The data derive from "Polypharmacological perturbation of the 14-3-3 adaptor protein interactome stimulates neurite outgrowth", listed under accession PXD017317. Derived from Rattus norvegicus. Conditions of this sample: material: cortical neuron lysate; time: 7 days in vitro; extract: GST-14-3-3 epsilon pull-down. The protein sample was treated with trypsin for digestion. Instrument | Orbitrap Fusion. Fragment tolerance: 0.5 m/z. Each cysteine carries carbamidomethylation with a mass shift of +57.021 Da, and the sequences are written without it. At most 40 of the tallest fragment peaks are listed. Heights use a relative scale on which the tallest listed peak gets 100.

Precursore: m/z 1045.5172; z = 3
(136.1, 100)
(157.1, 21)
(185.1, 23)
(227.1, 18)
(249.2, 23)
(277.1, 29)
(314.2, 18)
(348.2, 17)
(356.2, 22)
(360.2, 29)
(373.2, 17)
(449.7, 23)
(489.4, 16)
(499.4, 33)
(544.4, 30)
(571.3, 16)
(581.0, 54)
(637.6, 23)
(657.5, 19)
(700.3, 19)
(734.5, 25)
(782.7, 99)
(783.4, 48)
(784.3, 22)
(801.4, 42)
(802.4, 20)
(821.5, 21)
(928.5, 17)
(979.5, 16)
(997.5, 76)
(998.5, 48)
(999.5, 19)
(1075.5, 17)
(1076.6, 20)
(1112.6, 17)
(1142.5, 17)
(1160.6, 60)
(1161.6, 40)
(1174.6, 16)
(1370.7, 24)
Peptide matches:
1) SPEEGAETPVYLALLPPGAEGPHGQFVQDK via the M+1 peak, probability 0.55
Observed mass: 3133.530 Da (M+1 peak)
Fragment matches: 489.4 y4, 821.5 y7, 1112.6 y10, 782.7 y15++, 185.1 b2, 314.2 b3, 571.3 b6, 700.3 b7, 801.4 b8, 449.7 b9++, 997.5 b10, 499.4 b10++, 1160.6 b11, 581.0 b11++, 373.2 y3-NH3, 783.4 b8-H2O, 979.5 b10-H2O, 1142.5 b11-H2O, 157.1 a2, 136.1 Imm-Y, 784.3 b8-H2O iso1, 802.4 b8 iso1, 998.5 b10 iso1, 1161.6 b11 iso1